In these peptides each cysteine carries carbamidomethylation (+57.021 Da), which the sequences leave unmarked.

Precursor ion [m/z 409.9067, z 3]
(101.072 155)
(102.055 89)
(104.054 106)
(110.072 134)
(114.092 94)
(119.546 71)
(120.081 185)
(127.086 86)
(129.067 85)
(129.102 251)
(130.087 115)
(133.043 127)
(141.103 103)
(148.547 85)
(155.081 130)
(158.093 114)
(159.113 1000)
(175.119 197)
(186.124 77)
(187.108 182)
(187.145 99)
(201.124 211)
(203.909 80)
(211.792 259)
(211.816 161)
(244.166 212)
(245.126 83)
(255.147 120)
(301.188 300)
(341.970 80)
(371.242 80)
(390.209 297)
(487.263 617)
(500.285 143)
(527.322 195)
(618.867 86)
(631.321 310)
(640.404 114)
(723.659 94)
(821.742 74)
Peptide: KGVIELTPGASR
Reliability: very high
Other possibilities: -
Molecular formula: C53H94N16O17; Theoretical neutral mass: 1226.6983 Da; Matched intensity: 25%; Bonds covered: 6 of 11; Measured neutral mass: 1226.698 Da
Annotated peaks: 102.055 is Imm-E, 158.093 is y1-NH3, 175.119 is y1, 186.124 is b2, 245.126 is y2-NH3, 390.209 is y4, 487.263 is y5, 527.322 is b5, 640.404 is b6

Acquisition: This one is from Cupriavidus necator H16. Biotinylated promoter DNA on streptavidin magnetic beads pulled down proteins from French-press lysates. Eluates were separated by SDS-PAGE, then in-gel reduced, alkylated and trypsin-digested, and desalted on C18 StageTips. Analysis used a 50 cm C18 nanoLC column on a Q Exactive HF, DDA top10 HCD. Experimental condition: strain: Re2058/pCB113 (derived from H16); material: promoter pull-down eluate from crude protein extract; medium: mineral salts medium with canola oil and urea; treatment: promoter DNA pull-down. Enzyme used for proteolysis: trypsin. Measurements were performed with Q Exactive HF as the instrument. Fragment m/z values are singly charged equivalents where a charge could be assigned, and as recorded otherwise.